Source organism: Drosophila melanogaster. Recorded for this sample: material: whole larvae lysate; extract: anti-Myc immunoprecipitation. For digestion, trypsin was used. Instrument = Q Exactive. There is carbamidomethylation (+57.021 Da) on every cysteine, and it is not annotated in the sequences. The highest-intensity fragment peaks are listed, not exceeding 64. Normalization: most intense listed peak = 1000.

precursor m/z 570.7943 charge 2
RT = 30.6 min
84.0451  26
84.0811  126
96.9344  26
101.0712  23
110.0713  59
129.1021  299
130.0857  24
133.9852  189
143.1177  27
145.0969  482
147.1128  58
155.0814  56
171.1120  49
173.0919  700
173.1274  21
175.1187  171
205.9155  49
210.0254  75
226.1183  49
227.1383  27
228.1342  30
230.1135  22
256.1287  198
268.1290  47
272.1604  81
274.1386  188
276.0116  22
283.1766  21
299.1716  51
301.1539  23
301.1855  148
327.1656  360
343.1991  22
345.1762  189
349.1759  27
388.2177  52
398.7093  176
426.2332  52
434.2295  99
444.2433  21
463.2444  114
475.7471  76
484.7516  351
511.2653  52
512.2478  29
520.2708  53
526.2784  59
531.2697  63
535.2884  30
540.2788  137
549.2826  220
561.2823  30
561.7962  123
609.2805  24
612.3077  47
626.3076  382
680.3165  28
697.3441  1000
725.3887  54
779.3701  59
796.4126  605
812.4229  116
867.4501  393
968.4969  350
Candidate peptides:
* TATAVAYCKR | 99%
Precursor error: -1.5 ppm | Matched intensity: 74% | Cleavages seen: 8 of 9 | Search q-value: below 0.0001 | Observed mass: 1139.574 Da
Fragment assignments: imm(K-NH3) (84.08), AV-CO internal (143.12), a2+ (145.10), b2-H2O+ (155.08), AV internal (171.11), b2+ (173.09), y1+ (175.12), b3-H2O+ (256.13), TAV internal (272.16), b3+ (274.14), b4-H2O+ (327.17), ATAV internal (343.20), b4+ (345.18), y5++ (349.18), y6++ (398.71), b5-H2O+ (426.23), y7++ (434.23), b5+ (444.24), y3+ (463.24), y8-H2O++ (475.75), y8++ (484.75), y9-H2O++ (511.27), y9++ (520.27), y4-NH3+ (609.28), y4+ (626.31), y5-NH3+ (680.32), y5+ (697.34), y6+ (796.41), y7+ (867.45), y8+ (968.50)